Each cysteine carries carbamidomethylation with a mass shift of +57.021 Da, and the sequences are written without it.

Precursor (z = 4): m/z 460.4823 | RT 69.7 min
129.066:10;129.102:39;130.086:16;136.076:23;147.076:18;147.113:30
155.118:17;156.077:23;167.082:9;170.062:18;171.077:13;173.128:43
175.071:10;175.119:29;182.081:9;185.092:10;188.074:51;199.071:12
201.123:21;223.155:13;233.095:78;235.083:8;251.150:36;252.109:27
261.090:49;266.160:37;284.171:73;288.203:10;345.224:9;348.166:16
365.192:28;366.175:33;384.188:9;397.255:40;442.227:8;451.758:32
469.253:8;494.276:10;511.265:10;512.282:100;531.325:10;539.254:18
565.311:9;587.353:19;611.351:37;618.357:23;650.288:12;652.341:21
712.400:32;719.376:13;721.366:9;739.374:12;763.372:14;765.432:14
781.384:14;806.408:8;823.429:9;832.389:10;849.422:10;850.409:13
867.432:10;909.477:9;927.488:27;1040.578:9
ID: MESSINHISQTVDIHK
Match probability: 99%
Competing matches: -
PTMs: none
Molecular formula: C77H127N23O27S
Calculated mass: 1837.8992 Da
Intensity explained: 47%
Neutral mass: 1837.900 Da
Fragment assignments:
129.066:10 = ?;129.102:39 = y1-H2O;130.086:16 = y1-NH3;136.076:23 = ?;147.076:18 = ?;147.113:30 = y1
155.118:17 = ?;156.077:23 = ?;167.082:9 = ?;170.062:18 = ?;171.077:13 = ?;173.128:43 = ?
175.071:10 = ?;175.119:29 = ?;182.081:9 = ?;185.092:10 = ?;188.074:51 = ?;199.071:12 = ?
201.123:21 = ?;223.155:13 = ?;233.095:78 = a2;235.083:8 = ?;251.150:36 = ?;252.109:27 = ?
261.090:49 = b2;266.160:37 = y2-H2O;284.171:73 = y2;288.203:10 = ?;345.224:9 = ?;348.166:16 = ?
365.192:28 = int. INH;366.175:33 = int. DIH;384.188:9 = ?;397.255:40 = y3;442.227:8 = ?;451.758:32 = ?
469.253:8 = ?;494.276:10 = y4-H2O;511.265:10 = ?;512.282:100 = y4;531.325:10 = ?;539.254:18 = ?
565.311:9 = ?;587.353:19 = ?;611.351:37 = y5;618.357:23 = ?;650.288:12 = ?;652.341:21 = ?
712.400:32 = y6;719.376:13 = ?;721.366:9 = ?;739.374:12 = ?;763.372:14 = ?;765.432:14 = ?
781.384:14 = ?;806.408:8 = ?;823.429:9 = y7-NH3;832.389:10 = ?;849.422:10 = ?;850.409:13 = ?
867.432:10 = ?;909.477:9 = y8-H2O;927.488:27 = y8;1040.578:9 = y9

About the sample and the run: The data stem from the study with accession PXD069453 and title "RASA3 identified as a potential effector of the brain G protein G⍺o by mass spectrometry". Sample origin: Mus musculus. Sample details: material: whole brain lysate immunoprecipitate; treatment: control IgG IP; extract: gel plug in-gel tryptic digest. Cleaved with trypsin. Fragmentation: HCD; instrument: Q Exactive Plus.